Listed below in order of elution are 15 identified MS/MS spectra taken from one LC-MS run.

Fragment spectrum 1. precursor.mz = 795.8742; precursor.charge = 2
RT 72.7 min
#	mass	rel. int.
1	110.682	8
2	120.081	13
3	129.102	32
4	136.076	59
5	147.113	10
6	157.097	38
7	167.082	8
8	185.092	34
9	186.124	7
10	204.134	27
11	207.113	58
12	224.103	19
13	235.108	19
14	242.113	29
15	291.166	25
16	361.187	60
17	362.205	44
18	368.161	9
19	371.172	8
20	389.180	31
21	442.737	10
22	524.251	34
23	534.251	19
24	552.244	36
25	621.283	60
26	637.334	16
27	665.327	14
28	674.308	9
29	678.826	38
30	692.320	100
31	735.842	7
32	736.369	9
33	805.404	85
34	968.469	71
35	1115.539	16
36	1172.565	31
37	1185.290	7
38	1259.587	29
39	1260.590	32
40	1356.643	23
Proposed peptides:
1) YAPSGFYIASGDASGK 99%
PTMs: none | Chemical formula: C72H103N17O24 | Bond coverage: 13 of 15
Peak labels:
692.320 → y8
805.404 → y9
968.469 → y10
621.283 → y7
136.076 → imm Y
207.113 → a2
362.205 → y4
678.826 → y14^2
157.097 → int PS-28
552.244 → int PSGFY
185.092 → int PS
1260.590 → y13 iso1
129.102 → y1-18
1172.565 → y12
389.180 → int PSGF
242.113 → int PSG
1259.587 → y13
204.134 → y2
291.166 → y3
1356.643 → y14
224.103 → int PSG-18
534.251 → y6
235.108 → b2
1115.539 → y11
665.327 → int PSGFYI
120.081 → imm F
147.113 → y1
674.308 → y8-18
368.161 → int GFY
167.082 → int PS-18
186.124 → y2-18

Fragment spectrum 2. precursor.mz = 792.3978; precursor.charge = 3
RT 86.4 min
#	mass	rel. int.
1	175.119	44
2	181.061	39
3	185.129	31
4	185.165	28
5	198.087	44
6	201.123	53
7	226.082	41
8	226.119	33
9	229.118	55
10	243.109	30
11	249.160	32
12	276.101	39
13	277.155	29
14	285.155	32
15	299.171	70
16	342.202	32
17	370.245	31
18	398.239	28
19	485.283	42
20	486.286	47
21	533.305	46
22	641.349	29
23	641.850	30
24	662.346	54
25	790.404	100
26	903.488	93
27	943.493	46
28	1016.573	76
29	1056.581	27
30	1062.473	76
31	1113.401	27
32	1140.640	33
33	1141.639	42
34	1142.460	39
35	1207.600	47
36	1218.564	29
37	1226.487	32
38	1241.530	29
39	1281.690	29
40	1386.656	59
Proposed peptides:
1) IANVLYVESPAGVGYSYSDDKK 90%
PTMs: none | Chemical formula: C107H163N25O36 | Bond coverage: 6 of 21
Peak labels:
1062.473 → y9
299.171 → b3
1386.656 → y13
185.129 → b2
370.245 → a4
1218.564 → y11
398.239 → b4

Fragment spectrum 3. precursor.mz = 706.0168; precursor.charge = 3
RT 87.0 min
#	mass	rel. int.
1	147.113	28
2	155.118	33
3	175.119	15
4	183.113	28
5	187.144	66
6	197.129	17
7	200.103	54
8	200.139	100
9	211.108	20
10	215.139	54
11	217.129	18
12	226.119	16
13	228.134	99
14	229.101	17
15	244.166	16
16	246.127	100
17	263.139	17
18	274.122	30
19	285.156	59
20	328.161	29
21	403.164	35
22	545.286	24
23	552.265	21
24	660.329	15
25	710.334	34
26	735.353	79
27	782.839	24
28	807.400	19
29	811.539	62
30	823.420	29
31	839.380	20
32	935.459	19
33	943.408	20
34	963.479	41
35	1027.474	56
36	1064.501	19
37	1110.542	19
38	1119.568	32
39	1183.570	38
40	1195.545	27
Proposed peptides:
1) C(+57.02)LELFTELAEDKDNYKK 90%
PTMs: carbamidomethylation on C1 | Chemical formula: C93H146N22O32S | Bond coverage: 4 of 16
Peak labels:
246.127 → a2
403.164 → b3
274.122 → b2
147.113 → y1
1110.542 → y9

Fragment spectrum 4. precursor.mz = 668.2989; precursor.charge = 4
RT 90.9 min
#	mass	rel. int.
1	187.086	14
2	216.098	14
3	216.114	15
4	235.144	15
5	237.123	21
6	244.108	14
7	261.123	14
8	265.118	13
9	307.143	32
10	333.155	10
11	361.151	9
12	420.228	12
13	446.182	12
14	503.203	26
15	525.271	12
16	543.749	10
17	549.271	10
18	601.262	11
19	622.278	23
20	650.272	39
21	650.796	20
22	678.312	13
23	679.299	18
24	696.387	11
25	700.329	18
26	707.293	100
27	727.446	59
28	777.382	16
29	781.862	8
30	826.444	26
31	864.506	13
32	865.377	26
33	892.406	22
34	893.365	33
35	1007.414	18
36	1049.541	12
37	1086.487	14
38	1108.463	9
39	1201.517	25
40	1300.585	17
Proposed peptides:
1) RC(+57.02)EGFGWNTYVVDGHDVEELC(+57.02)K 99%
PTMs: carbamidomethylation on C2 and carbamidomethylation on C21 | Chemical formula: C115H168N32O38S2 | Bond coverage: 17 of 21
Peak labels:
707.293 → b6
650.272 → b5
893.365 → b7
307.143 → y2
503.203 → b4
865.377 → a7
1201.517 → y10
622.278 → a5
892.406 → y7
237.123 → int TY-28
650.796 → y11^2
700.329 → y12^2
1007.414 → b8
679.299 → a6
1300.585 → y11
777.382 → y6
216.114 → int GW-28
244.108 → int GW
216.098 → int NT
1086.487 → y9
678.312 → y5
265.118 → int TY
446.182 → b3
420.228 → y3
601.262 → y10^2
543.749 → y9^2
549.271 → y4
1108.463 → b9
781.862 → y13^2

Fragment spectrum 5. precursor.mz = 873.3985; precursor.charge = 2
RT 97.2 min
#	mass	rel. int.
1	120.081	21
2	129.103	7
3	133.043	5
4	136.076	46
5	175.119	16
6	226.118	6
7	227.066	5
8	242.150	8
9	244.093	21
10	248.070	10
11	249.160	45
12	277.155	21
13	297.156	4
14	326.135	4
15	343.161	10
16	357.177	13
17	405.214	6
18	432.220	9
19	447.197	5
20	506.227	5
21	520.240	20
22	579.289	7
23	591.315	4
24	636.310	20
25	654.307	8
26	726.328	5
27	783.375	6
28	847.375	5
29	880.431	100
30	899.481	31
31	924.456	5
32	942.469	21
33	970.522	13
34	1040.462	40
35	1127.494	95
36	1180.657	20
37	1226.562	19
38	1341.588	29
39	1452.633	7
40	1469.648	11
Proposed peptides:
1) YLQDVSC(+57.02)PFGFQER 99%
PTMs: carbamidomethylation on C7 | Chemical formula: C78H112N20O24S | Bond coverage: 11 of 13
Peak labels:
880.431 → y7
1127.494 → y9
136.076 → imm Y
249.160 → a2
1040.462 → y8
1341.588 → y11
244.093 → int QD
277.155 → b2
120.081 → imm F
520.240 → b4
636.310 → y5
1226.562 → y10
175.119 → y1
357.177 → int LQD
1469.648 → y12
248.070 → int SC(+57.02)
343.161 → int QDV
432.220 → y3
242.150 → int LQ
579.289 → y4
1452.633 → y12-17
783.375 → y6
405.214 → b3
133.043 → imm C(cam)
726.328 → y12-18^2

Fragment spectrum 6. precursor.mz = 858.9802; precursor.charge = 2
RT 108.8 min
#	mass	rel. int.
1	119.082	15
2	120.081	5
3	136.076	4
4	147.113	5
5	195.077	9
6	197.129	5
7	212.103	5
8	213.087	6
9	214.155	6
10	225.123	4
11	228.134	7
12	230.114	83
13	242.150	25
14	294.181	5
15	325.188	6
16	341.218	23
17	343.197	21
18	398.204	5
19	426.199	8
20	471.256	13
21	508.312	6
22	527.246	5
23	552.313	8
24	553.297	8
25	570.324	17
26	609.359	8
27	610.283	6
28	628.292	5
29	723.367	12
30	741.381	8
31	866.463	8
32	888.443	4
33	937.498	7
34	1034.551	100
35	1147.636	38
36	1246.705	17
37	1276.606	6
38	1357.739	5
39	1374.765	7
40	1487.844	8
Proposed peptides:
1) TQIQVLPAGAETTLFK 99%
PTMs: none | Chemical formula: C78H129N19O24 | Bond coverage: 11 of 15
Peak labels:
1034.551 → y10
230.114 → b2
1147.636 → y11
242.150 → int QI
341.218 → int IQV
343.197 → b3
1246.705 → y12
570.324 → b5
471.256 → b4
553.297 → b5-17
552.313 → b5-18
426.199 → int PAGAE
1487.844 → y14
609.359 → y5
866.463 → y8
228.134 → int QV
1374.765 → y13
937.498 → y9
325.188 → b3-18
213.087 → b2-17
508.312 → y4
214.155 → int QI-28
1357.739 → y13-17
120.081 → imm F
527.246 → int PAGAET
212.103 → b2-18
294.181 → y2
147.113 → y1

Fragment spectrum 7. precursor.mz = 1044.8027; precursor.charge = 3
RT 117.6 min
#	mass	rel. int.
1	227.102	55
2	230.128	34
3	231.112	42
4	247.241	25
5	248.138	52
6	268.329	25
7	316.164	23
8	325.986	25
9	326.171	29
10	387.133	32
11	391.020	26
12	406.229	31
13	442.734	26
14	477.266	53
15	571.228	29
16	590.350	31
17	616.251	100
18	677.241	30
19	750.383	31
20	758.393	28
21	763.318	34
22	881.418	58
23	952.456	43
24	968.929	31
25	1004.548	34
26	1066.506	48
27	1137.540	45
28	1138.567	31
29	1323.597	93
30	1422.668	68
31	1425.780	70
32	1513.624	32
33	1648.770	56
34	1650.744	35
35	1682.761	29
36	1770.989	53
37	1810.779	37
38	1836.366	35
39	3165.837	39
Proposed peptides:
1) QFGNWFDEATKC(+57.02)PEVGEANAMC(+57.02)IATASK 90%
PTMs: carbamidomethylation on C12 and carbamidomethylation on C22 | Chemical formula: C134H202N36O45S3 | Bond coverage: 11 of 27
Peak labels:
616.251 → b5-17
1323.597 → y13
1422.668 → y14
881.418 → y8
1648.770 → y16
227.102 → int PE
477.266 → y5
248.138 → a2
1066.506 → y10
1137.540 → y11
952.456 → y9
763.318 → b6-17
230.128 → y5-18^2
387.133 → int C(+57.02)PE
406.229 → y4
750.383 → y7
590.350 → y6
326.171 → int PEV

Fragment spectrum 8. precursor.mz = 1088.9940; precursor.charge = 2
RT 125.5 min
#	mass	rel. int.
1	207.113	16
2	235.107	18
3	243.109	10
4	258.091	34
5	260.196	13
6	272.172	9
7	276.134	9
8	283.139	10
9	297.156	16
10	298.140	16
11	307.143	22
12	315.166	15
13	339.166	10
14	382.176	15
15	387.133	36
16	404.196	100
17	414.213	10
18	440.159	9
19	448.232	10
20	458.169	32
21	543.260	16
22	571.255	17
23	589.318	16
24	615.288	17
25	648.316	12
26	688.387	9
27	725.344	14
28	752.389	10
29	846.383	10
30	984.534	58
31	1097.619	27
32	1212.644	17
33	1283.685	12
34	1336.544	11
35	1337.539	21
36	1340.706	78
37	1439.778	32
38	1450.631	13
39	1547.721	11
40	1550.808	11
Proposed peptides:
1) SVQNWLLGEEEEDMIPC(+57.02)K 90%
PTMs: carbamidomethylation on C17 | Chemical formula: C93H145N23O33S2 | Bond coverage: 6 of 17
Peak labels:
404.196 → y3
307.143 → y2
615.288 → b5
297.156 → b3-18
298.140 → b3-17
315.166 → b3
648.316 → y5
1336.544 → y11
414.213 → int NWL
Probably co-isolated: AYFTQQVGADLPAQVEAELK [z=2] - b2 235.107, y2 260.196, b3 382.176, y5 589.318, y6 688.387, y9 984.534, y10 1097.619, y11 1212.644, y12 1283.685, y13 1340.706, y14 1439.778

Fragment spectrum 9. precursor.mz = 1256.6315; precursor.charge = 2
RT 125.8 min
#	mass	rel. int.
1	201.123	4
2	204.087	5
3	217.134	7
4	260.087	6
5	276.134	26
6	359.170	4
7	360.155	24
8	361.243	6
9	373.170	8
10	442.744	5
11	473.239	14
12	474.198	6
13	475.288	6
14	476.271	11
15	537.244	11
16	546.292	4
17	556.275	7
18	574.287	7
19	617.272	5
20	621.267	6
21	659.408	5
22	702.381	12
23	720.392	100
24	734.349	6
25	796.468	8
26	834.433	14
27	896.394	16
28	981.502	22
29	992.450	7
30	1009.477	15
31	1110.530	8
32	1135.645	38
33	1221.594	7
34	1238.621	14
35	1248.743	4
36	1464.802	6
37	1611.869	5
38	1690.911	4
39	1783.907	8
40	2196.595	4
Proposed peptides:
1) ISGDINEGDFSELPELHALSAGLK 90%
PTMs: none | Chemical formula: C110H174N28O39 | Bond coverage: 10 of 23
Peak labels:
1135.645 → y11
373.170 → b4
1783.907 → y17
796.468 → y8
475.288 → y5
1464.802 → y14
1611.869 → y15
659.408 → y7
1248.743 → y12
201.123 → b2

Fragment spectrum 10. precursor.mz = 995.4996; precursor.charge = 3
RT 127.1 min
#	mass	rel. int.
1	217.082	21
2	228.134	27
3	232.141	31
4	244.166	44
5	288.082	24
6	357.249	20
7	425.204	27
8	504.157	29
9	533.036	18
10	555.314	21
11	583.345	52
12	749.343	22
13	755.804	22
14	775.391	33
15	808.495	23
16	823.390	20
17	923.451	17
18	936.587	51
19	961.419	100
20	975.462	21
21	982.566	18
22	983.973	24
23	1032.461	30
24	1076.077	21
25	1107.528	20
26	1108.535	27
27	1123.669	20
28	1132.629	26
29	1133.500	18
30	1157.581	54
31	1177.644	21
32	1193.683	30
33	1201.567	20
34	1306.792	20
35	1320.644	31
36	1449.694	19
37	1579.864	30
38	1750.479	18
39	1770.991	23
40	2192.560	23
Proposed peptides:
1) TDDGDMSLDALSALGDTLAADKPKPELPK 90%
PTMs: none | Chemical formula: C127H210N32O48S | Bond coverage: 10 of 28
Peak labels:
583.345 → y5
936.587 → y8
244.166 → y2
1193.683 → y11
1579.864 → y15
504.157 → b5
288.082 → int DDG
808.495 → y7
217.082 → b2
1201.567 → b24^2
357.249 → y3
982.566 → y19^2

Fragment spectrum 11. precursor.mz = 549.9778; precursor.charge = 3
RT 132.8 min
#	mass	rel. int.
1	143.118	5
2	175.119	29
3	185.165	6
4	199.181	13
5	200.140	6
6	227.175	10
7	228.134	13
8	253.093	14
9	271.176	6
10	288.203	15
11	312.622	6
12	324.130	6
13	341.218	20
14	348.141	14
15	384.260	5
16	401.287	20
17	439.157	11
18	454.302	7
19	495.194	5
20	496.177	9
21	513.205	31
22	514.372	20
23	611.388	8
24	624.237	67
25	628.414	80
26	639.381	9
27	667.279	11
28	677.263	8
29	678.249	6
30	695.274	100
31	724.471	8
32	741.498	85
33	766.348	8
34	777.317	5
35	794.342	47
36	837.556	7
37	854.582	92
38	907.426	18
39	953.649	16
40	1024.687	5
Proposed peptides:
1) HDADGQAVLLNLLLR 99%
PTMs: none | Chemical formula: C72H122N22O22 | Bond coverage: 13 of 14
Peak labels:
695.274 → b7
854.582 → y7
741.498 → y6
628.414 → y5
624.237 → b6
794.342 → b8
175.119 → y1
514.372 → y4
341.218 → int LLN
401.287 → y3
907.426 → b9
953.649 → y8
288.203 → y2
253.093 → b2
348.141 → b7^2
228.134 → int LN
199.181 → int LL-28
439.157 → b4
667.279 → a7
227.175 → int LL
496.177 → b5
611.388 → y5-17
766.348 → a8
677.263 → b7-18
724.471 → y6-17
837.556 → y7-17
454.302 → int LLNL
200.140 → int LN-28
324.130 → b3
271.176 → y2-17
312.622 → b6^2
678.249 → b7-17
1024.687 → y9
777.317 → b8-17
384.260 → y3-17

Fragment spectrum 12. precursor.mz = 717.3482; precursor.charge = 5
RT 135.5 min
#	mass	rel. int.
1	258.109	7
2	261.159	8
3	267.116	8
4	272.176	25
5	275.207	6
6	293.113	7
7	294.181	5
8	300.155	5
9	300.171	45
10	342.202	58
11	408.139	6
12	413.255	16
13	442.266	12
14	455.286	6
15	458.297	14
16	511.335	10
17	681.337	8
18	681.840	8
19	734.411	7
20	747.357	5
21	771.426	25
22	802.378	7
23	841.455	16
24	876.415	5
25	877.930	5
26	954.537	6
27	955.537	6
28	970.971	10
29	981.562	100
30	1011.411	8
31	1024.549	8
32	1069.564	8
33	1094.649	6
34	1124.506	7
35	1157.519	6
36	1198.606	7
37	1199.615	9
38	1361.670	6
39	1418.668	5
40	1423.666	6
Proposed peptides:
1) LWLFGYDEDRQPLTVEQMYEDISQDHVKK 90%
PTMs: none | Chemical formula: C161H240N40O51S | Bond coverage: 10 of 28
Peak labels:
300.171 → b2
272.176 → a2
841.455 → y7
413.255 → b3
511.335 → y4
1199.615 → y10 iso1
681.840 → y11^2 iso1
1069.564 → y9
681.337 → y11^2
802.378 → y13-17^2
1198.606 → y10
408.139 → int YDE
955.537 → y8 iso1
1423.666 → b11
954.537 → y8
275.207 → y2
1361.670 → y11

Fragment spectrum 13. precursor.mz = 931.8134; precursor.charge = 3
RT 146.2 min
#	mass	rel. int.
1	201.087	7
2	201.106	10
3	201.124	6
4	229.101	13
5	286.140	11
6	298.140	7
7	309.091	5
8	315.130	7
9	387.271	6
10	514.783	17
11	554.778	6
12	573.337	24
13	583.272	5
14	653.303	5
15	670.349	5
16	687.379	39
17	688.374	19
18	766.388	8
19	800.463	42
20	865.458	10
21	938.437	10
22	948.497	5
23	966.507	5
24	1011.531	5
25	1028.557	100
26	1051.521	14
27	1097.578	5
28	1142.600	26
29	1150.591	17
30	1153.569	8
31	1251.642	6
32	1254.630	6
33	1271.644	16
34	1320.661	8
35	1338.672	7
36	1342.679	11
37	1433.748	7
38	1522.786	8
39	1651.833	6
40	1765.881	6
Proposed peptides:
1) LGDPAEFAHLVTSLAENPMINGEVIR 99%
PTMs: none | Chemical formula: C123H197N33O39S | Bond coverage: 15 of 25
Peak labels:
1028.557 → y9
800.463 → y7
687.379 → y6
1142.600 → y10
573.337 → y5
1150.591 → b11
514.783 → y9^2
1271.644 → y11
1051.521 → b10
229.101 → int PM
1342.679 → y12
286.140 → b3
938.437 → b9
201.106 → int PM-28
1522.786 → b15
1320.661 → b13-18
298.140 → int PAE
315.130 → int AEN
1433.748 → b14-18
1338.672 → b13
201.087 → int AE
387.271 → y3
1765.881 → b17
1251.642 → b12
1651.833 → b16
201.124 → int VT
1097.578 → y20-17^2
670.349 → y6-17
653.303 → int PAEFAH
1011.531 → y9-17
583.272 → b6

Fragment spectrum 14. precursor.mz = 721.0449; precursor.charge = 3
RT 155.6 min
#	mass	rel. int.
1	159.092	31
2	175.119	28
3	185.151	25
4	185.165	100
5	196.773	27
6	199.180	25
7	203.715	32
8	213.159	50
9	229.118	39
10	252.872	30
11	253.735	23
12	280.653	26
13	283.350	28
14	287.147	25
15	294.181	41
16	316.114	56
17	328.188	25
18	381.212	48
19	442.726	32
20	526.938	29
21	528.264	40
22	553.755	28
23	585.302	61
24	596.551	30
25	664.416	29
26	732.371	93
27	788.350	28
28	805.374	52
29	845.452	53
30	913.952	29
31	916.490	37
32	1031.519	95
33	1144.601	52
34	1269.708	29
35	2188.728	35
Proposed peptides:
1) VIDEAYNLVIDAIFGFSFK 99%
PTMs: none | Chemical formula: C104H153N21O29 | Bond coverage: 12 of 18
Peak labels:
185.165 → a2
1031.519 → y9
732.371 → y6
585.302 → y5
316.114 → int DEA
845.452 → y7
1144.601 → y10
805.374 → b7
213.159 → b2
381.212 → y3
294.181 → y2
528.264 → b5
229.118 → int ID
916.490 → y8
788.350 → b7-17
328.188 → b3

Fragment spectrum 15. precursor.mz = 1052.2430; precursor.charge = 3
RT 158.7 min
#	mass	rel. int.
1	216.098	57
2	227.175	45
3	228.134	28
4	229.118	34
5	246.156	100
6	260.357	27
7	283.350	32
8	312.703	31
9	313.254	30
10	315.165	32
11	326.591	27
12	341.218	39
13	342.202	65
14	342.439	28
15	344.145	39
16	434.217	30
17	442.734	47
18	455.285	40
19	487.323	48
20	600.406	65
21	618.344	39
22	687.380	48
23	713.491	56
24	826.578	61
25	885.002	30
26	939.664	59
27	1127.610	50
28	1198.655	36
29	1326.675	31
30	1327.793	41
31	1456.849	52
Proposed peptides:
1) LLDIITEEGSSDGGIVVEDC(+57.02)LLLLLNLLK 90%
PTMs: carbamidomethylation on C20 | Chemical formula: C140H240N32O47S | Bond coverage: 10 of 28
Peak labels:
342.202 → b3
600.406 → y5
826.578 → y7
939.664 → y8
713.491 → y6
1456.849 → y12
487.323 → y4
227.175 → b2
1327.793 → y11
455.285 → b4
341.218 → int LLN
344.145 → int VED
228.134 → int GGI

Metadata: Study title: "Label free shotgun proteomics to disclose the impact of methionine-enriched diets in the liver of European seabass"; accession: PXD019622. Sample source (organism): Dicentrarchus labrax. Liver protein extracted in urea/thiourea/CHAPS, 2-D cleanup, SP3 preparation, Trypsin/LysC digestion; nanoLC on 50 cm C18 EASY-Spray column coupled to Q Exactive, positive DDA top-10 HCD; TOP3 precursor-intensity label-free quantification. The sample: material: liver; time: 85 days of feeding. Digestion enzyme: trypsin. Acquisition was done on Q Exactive.